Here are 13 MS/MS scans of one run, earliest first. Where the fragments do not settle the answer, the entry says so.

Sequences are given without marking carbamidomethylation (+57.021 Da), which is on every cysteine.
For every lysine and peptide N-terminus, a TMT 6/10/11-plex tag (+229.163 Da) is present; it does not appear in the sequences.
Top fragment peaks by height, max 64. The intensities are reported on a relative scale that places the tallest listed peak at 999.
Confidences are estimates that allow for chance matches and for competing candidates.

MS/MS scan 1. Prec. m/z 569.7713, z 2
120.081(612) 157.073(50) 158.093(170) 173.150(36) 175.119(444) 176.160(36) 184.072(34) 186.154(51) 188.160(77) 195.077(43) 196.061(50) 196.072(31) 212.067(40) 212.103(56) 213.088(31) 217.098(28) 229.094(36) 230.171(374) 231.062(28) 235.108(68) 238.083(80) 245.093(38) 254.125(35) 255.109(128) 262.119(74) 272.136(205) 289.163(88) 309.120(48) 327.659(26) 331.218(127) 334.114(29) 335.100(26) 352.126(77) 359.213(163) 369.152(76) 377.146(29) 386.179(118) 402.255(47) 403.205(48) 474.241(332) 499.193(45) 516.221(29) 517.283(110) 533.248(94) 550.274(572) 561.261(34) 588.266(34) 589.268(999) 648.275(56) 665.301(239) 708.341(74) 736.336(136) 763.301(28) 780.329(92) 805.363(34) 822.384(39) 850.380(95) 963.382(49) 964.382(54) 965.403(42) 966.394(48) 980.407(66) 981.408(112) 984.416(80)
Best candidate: EDDFNNR (0.99)
Annotation:
120.081: imm. F
158.093: y1-NH3
175.119: y1
229.094: int. NN
230.171: tag ion
231.062: int. DD
262.119: int. FN
272.136: y2-NH3
289.163: y2
331.218: a1
359.213: b1
377.146: int. DFN
386.179: y3-NH3
403.205: y3
474.241: b2
533.248: y4-NH3
550.274: y4
561.261: precursor-NH3(2+)
589.268: b3
648.275: y5-NH3
665.301: y5
708.341: a4
736.336: b4
763.301: y6-NH3
780.329: y6
822.384: a5
850.380: b5

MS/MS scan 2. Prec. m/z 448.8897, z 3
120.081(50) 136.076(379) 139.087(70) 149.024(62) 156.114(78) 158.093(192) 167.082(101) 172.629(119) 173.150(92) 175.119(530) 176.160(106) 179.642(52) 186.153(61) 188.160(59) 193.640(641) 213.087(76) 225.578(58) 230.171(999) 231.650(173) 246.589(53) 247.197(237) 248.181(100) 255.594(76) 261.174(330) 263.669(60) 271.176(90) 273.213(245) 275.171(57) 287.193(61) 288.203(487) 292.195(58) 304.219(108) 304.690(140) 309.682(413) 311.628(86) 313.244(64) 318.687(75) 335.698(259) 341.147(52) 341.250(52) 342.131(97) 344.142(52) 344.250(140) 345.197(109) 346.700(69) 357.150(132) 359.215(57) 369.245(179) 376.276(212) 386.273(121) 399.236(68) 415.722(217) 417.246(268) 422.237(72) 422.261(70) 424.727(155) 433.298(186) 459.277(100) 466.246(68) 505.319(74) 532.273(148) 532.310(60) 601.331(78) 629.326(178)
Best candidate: RYS[+79.9663]PDELR (0.99)
Annotation:
136.076: imm. Y
158.093: y1-NH3
175.119: y1
193.640: b1(2+)
230.171: tag ion
271.176: y2-NH3
275.171: b2(2+)
288.203: y2
309.682: b3-H3PO4(2+)
342.131: int. PDE
386.273: b1
399.236: y3-H2O
415.722: b5-H3PO4(2+)
417.246: y3
532.273: y4
532.310: b2-NH3
629.326: y5

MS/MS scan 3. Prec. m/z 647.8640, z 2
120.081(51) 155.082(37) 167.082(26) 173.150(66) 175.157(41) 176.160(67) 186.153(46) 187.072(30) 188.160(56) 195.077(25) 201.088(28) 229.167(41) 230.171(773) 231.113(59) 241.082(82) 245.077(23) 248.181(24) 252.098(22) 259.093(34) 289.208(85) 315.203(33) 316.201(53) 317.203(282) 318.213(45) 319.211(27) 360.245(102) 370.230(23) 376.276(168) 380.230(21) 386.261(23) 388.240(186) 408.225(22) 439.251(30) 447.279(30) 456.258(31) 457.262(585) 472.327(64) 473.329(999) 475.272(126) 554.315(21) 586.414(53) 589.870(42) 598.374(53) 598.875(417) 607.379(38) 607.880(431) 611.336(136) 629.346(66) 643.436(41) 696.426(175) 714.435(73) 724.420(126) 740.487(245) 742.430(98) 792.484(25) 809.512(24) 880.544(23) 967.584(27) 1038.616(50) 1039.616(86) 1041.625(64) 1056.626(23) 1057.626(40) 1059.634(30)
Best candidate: SAS[+79.9663]PGLPK (0.99)
Annotation:
155.082: int. PG
230.171: tag ion
289.208: a1
317.203: b1
360.245: a2
370.230: b2-H2O
376.276: y1
388.240: b2
457.262: b3-H3PO4
473.329: y2
554.315: b4-H3PO4
586.414: y3
598.875: precursor-H3PO4(2+)
611.336: b5-H3PO4
643.436: y4
724.420: b6-H3PO4
740.487: y5
809.512: y6-H3PO4
880.544: y7-H3PO4

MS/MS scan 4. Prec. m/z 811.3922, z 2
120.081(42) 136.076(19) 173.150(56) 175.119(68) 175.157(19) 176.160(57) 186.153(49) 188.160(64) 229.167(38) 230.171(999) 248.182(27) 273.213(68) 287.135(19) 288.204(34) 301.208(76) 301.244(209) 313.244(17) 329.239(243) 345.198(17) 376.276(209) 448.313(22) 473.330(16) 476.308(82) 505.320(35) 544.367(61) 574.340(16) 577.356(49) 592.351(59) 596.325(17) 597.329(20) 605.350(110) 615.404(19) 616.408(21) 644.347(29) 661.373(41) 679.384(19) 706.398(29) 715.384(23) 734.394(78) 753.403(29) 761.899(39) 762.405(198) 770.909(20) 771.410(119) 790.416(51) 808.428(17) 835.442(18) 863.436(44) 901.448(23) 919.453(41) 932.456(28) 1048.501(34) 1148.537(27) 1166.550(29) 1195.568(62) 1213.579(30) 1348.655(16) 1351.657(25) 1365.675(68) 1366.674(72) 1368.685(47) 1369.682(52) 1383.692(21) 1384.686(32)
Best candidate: VFEEES[+79.9663]SEK (0.95)
Annotation:
120.081: imm. F
230.171: tag ion
301.244: a1
329.239: b1
376.276: y1
448.313: a2
476.308: b2
505.320: y2
574.340: y3-H2O
577.356: a3
592.351: y3
605.350: b3
661.373: y4-H3PO4
706.398: a4
734.394: b4
762.405: precursor-H3PO4(2+)
790.416: y5-H3PO4
835.442: a5
863.436: b5
919.453: y6-H3PO4
932.456: b6-H3PO4
1048.501: y7-H3PO4
1148.537: b8-H3PO4
1195.568: y8-H3PO4

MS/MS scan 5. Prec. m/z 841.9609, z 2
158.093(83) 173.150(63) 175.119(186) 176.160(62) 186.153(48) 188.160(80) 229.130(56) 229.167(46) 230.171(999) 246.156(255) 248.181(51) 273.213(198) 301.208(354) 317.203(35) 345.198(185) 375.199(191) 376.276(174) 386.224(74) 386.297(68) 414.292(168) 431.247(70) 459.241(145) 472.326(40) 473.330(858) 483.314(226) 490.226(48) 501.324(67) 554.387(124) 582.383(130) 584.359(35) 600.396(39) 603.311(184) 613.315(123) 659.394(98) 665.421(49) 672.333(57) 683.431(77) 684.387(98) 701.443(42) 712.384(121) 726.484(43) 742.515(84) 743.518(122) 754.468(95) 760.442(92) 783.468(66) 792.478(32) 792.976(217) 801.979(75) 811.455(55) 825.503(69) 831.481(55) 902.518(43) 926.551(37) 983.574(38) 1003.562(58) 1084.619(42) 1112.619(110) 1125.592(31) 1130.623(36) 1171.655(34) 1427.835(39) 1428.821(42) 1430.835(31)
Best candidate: ALSVT[+79.9663]AATGEPK (0.75); ALS[+79.9663]VTAATGEPK (0.20)
Positional isomers that this scan does not fully resolve.
Annotation (best match):
230.171: tag ion
273.213: a1
301.208: b1
376.276: y1
386.297: a2
414.292: b2
473.330: y2
483.314: b3-H2O
501.324: b3
582.383: b4-H2O
584.359: y3-H2O
600.396: b4
659.394: y4
683.431: b5-H3PO4
754.468: b6-H3PO4
760.442: y5
792.976: precursor-H3PO4(2+)
825.503: b7-H3PO4
831.481: y6
902.518: y7
926.551: b8-H3PO4
983.574: b9-H3PO4
1084.619: y9-H3PO4
1112.619: b10-H3PO4
1171.655: y10-H3PO4

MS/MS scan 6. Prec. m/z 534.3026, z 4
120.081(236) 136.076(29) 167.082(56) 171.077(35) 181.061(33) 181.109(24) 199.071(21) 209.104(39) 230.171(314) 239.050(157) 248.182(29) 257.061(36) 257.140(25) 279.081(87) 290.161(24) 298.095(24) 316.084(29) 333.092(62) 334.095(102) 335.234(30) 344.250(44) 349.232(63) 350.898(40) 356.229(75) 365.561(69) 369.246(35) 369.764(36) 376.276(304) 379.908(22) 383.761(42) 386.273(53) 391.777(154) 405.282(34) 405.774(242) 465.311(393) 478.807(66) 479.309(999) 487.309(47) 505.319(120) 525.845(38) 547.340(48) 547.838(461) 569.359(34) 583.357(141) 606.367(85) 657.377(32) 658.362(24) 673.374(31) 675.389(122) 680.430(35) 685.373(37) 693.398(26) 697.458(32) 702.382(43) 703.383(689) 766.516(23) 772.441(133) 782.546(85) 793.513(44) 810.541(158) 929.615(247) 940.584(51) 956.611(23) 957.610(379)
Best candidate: RPLTLFHAVPS[+79.9663]TEK (0.95)
Annotation:
120.081: imm. F
181.109: int. HA-CO
209.104: int. HA
230.171: tag ion
349.232: b4(2+)
365.561: b7(3+)
376.276: y1
386.273: b1
405.774: b5(2+)
465.311: b2-H2O
479.309: b6(2+)
487.309: y2-H2O
505.319: y2
547.838: b7(2+)
583.357: b8(2+)
606.367: y3
675.389: y4-H3PO4
680.430: b4-NH3
697.458: b4
772.441: y5-H3PO4
782.546: a5
793.513: b5-NH3
810.541: b5
929.615: a6
940.584: b6-NH3
957.610: b6

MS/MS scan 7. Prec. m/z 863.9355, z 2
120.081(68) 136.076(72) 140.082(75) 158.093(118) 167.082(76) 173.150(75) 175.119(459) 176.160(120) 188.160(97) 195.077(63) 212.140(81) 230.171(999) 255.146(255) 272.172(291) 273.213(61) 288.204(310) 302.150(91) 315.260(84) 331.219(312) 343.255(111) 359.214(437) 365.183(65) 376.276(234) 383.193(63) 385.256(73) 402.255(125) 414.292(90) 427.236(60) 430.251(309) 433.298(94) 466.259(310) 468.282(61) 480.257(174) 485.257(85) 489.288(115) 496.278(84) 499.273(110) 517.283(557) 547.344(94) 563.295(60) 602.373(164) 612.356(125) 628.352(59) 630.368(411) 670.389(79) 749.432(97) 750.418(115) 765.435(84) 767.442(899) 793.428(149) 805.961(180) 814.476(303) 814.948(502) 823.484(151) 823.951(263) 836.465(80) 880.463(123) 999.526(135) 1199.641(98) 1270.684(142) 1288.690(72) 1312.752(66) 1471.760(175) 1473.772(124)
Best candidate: EASLYS[+79.9663]PPSTLPR (0.99)
Annotation:
136.076: imm. Y
158.093: y1-NH3
175.119: y1
230.171: tag ion
255.146: y2-NH3
272.172: y2
331.219: a1
359.214: b1
383.193: int. PPST
385.256: y3
402.255: a2
430.251: b2
489.288: a3
496.278: int. PPSTL
499.273: b3-H2O
517.283: b3
602.373: a4
612.356: b4-H2O
630.368: b4
670.389: y6
749.432: y7-H2O
750.418: y7-NH3
765.435: a5
767.442: y7
793.428: b5
814.948: precursor-H3PO4(2+)
836.465: y8-H3PO4
999.526: y9-H3PO4
1199.641: y11-H3PO4
1270.684: y12-H3PO4

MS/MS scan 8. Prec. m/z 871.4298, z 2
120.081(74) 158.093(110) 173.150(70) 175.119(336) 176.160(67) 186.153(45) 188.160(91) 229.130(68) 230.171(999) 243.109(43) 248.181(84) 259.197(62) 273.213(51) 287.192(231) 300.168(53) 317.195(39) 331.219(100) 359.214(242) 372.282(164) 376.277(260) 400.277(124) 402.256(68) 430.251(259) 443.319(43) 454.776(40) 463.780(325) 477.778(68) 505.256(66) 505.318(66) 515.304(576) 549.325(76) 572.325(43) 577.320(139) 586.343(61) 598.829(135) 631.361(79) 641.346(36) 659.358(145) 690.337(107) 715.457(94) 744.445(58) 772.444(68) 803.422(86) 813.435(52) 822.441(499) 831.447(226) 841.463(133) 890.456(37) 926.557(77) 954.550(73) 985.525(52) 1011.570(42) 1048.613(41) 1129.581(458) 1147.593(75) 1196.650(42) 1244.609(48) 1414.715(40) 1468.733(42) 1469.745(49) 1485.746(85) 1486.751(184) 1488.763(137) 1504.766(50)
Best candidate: GLDGSLS[+79.9663]IGQGMAAR (0.99)
Annotation:
158.093: y1-NH3
175.119: y1
229.130: y2-NH3
230.171: tag ion
243.109: int. GQG
259.197: a1
287.192: b1
300.168: y3-NH3
317.195: y3
372.282: a2
400.277: b2
505.256: y5
515.304: b3
572.325: b4
631.361: a5
641.346: b5-H2O
659.358: b5
690.337: y7
744.445: a6
772.444: b6
803.422: y8
822.441: precursor-H3PO4(2+)
841.463: b7-H3PO4
954.550: b8-H3PO4
985.525: y10-H3PO4
1011.570: b9-H3PO4
1129.581: y12-H3PO4
1196.650: b11-H3PO4
1244.609: y13-H3PO4

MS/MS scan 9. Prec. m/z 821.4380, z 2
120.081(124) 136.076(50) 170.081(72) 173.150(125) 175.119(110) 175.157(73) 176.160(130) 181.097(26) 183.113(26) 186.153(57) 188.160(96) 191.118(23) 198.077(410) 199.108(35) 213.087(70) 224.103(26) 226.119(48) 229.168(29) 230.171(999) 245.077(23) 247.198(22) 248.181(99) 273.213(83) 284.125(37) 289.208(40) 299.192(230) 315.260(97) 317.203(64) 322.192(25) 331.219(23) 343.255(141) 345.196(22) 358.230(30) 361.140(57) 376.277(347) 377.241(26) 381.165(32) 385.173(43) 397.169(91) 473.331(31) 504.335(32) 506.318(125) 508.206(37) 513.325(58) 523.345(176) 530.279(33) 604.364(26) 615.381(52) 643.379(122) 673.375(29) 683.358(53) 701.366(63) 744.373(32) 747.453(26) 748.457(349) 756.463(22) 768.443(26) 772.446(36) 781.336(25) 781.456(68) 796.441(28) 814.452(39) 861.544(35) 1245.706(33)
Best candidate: S[+79.9663]PTGEIPQFK (0.99)
Annotation:
120.081: imm. F
230.171: tag ion
376.277: y1
385.173: int. PTGE
397.169: b1
506.318: y2-NH3
523.345: y2
683.358: b5-H3PO4
748.457: y4
772.446: precursor-H3PO4(2+)
781.336: b5
796.441: b6-H3PO4
861.544: y5
1245.706: y9

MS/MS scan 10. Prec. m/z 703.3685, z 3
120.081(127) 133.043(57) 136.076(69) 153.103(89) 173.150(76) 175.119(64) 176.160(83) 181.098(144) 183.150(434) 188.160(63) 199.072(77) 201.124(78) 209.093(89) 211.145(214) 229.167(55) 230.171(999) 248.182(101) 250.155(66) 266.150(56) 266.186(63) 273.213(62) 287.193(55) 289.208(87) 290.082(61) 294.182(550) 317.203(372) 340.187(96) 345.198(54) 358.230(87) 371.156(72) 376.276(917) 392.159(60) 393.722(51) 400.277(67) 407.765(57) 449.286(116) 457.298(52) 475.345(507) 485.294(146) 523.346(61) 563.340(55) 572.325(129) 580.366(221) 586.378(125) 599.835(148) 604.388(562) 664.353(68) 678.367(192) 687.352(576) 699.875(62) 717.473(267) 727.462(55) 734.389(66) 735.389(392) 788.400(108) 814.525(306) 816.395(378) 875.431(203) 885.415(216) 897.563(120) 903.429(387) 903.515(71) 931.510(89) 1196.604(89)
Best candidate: SPASDESPLT[+79.9663]PLEVK (0.99)
Annotation:
183.150: int. PL-CO
211.145: int. PL
230.171: tag ion
289.208: a1
294.182: y3-NH3(2+)
317.203: b1
340.187: int. PLE
371.156: int. PASD
376.276: y1
392.159: int. PLT[+79.9663]
407.765: y5(2+)
449.286: y6-H3PO4(2+)
457.298: a3
475.345: y2
485.294: b3
572.325: b4
586.378: y3-H2O
604.388: y3
687.352: b5
717.473: y4
788.400: a6
814.525: y5
816.395: b6
875.431: a7
885.415: b7-H2O
897.563: y6-H3PO4
903.429: b7
1196.604: b10-H3PO4

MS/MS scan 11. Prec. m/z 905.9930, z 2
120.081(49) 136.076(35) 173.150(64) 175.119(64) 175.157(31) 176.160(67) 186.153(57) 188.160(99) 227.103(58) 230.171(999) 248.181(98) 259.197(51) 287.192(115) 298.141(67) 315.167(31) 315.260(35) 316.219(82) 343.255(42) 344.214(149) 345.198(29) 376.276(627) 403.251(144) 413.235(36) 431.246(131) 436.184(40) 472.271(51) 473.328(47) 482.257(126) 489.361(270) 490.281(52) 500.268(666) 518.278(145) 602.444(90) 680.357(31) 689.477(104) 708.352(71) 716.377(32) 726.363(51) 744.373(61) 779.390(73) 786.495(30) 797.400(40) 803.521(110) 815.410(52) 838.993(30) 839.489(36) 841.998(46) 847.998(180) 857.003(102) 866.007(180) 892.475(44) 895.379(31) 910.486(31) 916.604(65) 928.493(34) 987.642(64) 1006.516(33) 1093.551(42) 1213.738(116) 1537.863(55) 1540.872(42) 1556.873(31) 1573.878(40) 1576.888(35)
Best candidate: GGSS[+79.9663]PEALNSLLK (0.99)
Annotation:
227.103: int. PE
230.171: tag ion
259.197: a1
287.192: b1
298.141: int. PEA
315.167: int. LNS
316.219: a2
344.214: b2
376.276: y1
403.251: a3
413.235: b3-H2O
431.246: b3
489.361: y2
500.268: b4-H3PO4
602.444: y3
689.477: y4
726.363: b6-H3PO4
786.495: y5-NH3
797.400: b7-H3PO4
803.521: y5
857.003: precursor-H3PO4(2+)
895.379: b7
910.486: b8-H3PO4
916.604: y6
987.642: y7
1213.738: y9

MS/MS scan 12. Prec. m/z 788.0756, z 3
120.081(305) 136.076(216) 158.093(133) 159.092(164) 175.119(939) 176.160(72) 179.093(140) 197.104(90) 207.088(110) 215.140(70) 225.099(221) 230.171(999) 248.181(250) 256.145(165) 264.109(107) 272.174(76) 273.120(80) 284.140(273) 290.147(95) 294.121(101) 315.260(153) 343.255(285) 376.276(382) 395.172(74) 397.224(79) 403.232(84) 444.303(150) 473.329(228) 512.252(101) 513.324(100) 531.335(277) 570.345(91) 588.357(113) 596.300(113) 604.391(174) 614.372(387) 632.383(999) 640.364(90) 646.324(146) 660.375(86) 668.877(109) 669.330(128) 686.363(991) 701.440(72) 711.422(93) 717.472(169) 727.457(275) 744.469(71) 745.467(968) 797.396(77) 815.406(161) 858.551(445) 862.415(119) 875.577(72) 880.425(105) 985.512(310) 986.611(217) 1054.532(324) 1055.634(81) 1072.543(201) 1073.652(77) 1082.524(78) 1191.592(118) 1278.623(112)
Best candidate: LTSTLLQSHS[+79.9663]GIEPWLDR (0.95)
Annotation:
158.093: y1-NH3
159.092: imm. W
175.119: y1
197.104: int. SH-CO
207.088: int. SH-H2O
215.140: int. TL
225.099: int. SH
230.171: tag ion
256.145: int. PW-CO
273.120: y2-NH3
284.140: int. PW
290.147: y2
315.260: a1
343.255: b1
397.224: int. PWL
403.232: y3
444.303: b2
512.252: int. PWLD
513.324: b3-H2O
531.335: b3
596.300: y10-H3PO4(2+)
604.391: a4
614.372: b4-H2O
632.383: b4
640.364: b10-H3PO4(2+)
668.877: b11-H3PO4(2+)
669.330: y5-NH3
686.363: y5
717.472: a5
727.457: b5-H2O
745.467: b5
797.396: y6-H2O
815.406: y6
858.551: b6
985.512: y8
986.611: b7
1054.532: y9-H3PO4
1055.634: b8-H2O
1073.652: b8
1191.592: y10-H3PO4
1278.623: y11-H3PO4

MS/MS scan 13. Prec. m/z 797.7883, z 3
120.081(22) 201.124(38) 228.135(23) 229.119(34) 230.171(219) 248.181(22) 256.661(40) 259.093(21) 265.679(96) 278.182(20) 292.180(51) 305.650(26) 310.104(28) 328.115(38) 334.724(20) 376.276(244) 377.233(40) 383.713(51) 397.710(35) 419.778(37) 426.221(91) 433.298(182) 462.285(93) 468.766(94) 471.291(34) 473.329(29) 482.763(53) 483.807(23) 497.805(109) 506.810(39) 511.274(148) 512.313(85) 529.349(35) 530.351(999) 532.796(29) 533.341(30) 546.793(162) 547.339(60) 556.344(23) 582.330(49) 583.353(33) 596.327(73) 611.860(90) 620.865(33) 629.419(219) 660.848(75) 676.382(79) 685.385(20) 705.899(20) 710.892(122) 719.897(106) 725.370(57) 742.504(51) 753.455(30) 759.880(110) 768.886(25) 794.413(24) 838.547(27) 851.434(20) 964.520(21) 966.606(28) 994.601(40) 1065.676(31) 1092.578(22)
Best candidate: RGS[+79.9663]ALGIGAVEESLIVPGK (0.99)
Annotation:
201.124: int. SL
228.135: int. GIG
229.119: int. VE
230.171: tag ion
256.661: b3-H3PO4(2+)
259.093: int. EE
265.679: y3(2+)
292.180: b4-H3PO4(2+)
305.650: b3(2+)
376.276: y1
377.233: b6-H3PO4(2+)
397.710: b5(2+)
426.221: b6(2+)
433.298: y2
462.285: b8-H3PO4(2+)
482.763: b7(2+)
497.805: b9-H3PO4(2+)
511.274: b8(2+)
512.313: b3-H3PO4
530.351: y3
546.793: b9(2+)
547.339: b10-H3PO4(2+)
583.353: b4-H3PO4
596.327: b10(2+)
611.860: b11-H3PO4(2+)
629.419: y4
660.848: b11(2+)
676.382: b12-H3PO4(2+)
719.897: b13-H3PO4(2+)
725.370: b12(2+)
742.504: y5
753.455: b6-H3PO4
759.880: b13-H2O(2+)
768.886: b13(2+)
794.413: b5
851.434: b6
964.520: b7
994.601: b9-H3PO4
1092.578: b9

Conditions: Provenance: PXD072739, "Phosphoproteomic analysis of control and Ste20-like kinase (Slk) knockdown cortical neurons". The analysed material came from Mus musculus. The study asks which phosphorylation sites in mouse cortical neurons depend on the kinase SLK. Cultured neurons were transduced with control or shRNA against Slk lentivirus (5 replicates each), TMT10plex-labelled, combined, phospho-enriched and fractionated, so each run holds all conditions mixed. Experimental condition: material: cultured cortical neurons; time: 14-15 days in vitro; medium: Basal Medium Eagle with B-27, FBS, glucose, L-glutamine; extract: phosphopeptide enrichment; mixed conditions: control vector (channels 126-128C) and Slk knockdown shRNA (channels 129N-131). Proteins were digested with trypsin. Tandem mass spectra were obtained on Q Exactive by means of HCD fragmentation.